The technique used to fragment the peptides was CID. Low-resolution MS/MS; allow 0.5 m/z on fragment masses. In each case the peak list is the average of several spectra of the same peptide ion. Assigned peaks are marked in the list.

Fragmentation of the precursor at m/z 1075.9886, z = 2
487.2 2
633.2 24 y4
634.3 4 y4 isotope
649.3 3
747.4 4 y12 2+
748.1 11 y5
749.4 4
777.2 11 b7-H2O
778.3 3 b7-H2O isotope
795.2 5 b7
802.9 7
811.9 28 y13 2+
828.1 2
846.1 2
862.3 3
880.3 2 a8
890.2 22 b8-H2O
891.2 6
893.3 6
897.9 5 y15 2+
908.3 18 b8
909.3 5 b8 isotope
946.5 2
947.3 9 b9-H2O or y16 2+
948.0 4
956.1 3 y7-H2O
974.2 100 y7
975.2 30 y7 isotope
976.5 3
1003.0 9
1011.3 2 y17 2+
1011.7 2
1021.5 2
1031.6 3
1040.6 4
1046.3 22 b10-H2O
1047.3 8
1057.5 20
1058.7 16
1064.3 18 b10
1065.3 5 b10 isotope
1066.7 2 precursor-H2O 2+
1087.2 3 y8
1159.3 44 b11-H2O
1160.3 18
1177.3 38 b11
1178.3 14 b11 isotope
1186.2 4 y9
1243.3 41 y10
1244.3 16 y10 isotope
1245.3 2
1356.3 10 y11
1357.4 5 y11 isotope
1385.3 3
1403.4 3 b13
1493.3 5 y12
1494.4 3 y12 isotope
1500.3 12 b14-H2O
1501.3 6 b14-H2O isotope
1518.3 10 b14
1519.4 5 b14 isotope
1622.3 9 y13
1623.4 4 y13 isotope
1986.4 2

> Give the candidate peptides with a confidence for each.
{"EQVGDEHIGVIPEDC(cam)YYK": 0.99}

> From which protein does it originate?
Uridine kinase (udk, P0A8F4), residues 34 to 51.

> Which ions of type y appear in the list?
y4, y5, y7, y8, y9, y10, y11, y12, y13, y15 and y17.

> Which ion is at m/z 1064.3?
m/z 1064.3 is due to b10, that is, the first 10 residues (EQVGDEHIGV), charge 1+.

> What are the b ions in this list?
b7, b8, b10, b11, b13 and b14.